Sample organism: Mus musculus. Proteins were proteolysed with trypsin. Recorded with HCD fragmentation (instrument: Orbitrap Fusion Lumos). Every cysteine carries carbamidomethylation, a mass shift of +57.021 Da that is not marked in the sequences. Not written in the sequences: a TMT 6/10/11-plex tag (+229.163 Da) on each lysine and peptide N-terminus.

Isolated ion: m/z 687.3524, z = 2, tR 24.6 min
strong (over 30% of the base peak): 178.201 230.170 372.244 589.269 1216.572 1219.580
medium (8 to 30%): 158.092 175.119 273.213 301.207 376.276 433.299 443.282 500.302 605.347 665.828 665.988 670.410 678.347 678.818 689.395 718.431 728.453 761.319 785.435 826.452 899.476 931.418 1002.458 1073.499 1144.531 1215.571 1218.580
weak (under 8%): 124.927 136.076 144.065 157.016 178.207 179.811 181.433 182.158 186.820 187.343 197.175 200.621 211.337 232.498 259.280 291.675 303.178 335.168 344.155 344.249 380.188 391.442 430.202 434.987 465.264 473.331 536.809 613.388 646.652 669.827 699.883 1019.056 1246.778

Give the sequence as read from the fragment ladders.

The precursor ion (m/z 687.3524, charge 2+) has a neutral mass of 1372.690 Da.

y series, read from the C-terminus, beginning at water plus a proton (19.018):
y1 175.119: +156.101 = R
y 589.269: +414.150 = a stretch of undetermined residues
y 761.319: +172.050 = possibly D + G (order not shown)
y 931.418: +170.099 = possibly A + V, or G + L/I (order not shown)
y 1002.458: +71.040 = A
y 1073.499: +71.041 = A
From the final y ion to the whole peptide (MH+): 300.20 = A with the terminal +229.16

b-ion series, N-terminus onward, starting at 1.007 (a proton):
b1 301.207: +300.200 = A with the terminal +229.16
b2 372.244: +71.037 = A
b3 443.282: +71.038 = A
b4 500.302: +57.020 = G
b5 613.388: +113.086 = L/I
b6 670.410: +57.022 = G
b7 785.435: +115.025 = D
b 899.476: +114.041 = a mass that would fit N, or G + G

From b 899.476, y 175.119 and the neutral mass: 300.11 = possibly H + Y, or N + W (order not shown)

These singly charged ions give only part of the sequence: AAAGLGD{114.041}{300.11}R. Any L could be I.

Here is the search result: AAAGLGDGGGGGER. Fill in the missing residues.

114.041: GG, 114.043 by calculation
300.11: GGGE, 300.107 by calculation
Total: 1372.690 Da calculated, 1372.690 Da from the precursor.

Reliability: 0.99
Peaks accounted for: 589.269: y7, 230.170: whole tag, 372.244: b2, 175.119: y1, 1073.499: y13, 785.435: b7, 301.207: b1, 931.418: y11, 500.302: b4, 1002.458: y12, 443.282: b3, 670.410: b6, 678.347: p-18(2+), 273.213: a1, 158.092: y1-17, 761.319: y9, 899.476: b9, 613.388: b5, 344.249: a2, 344.155: y3-17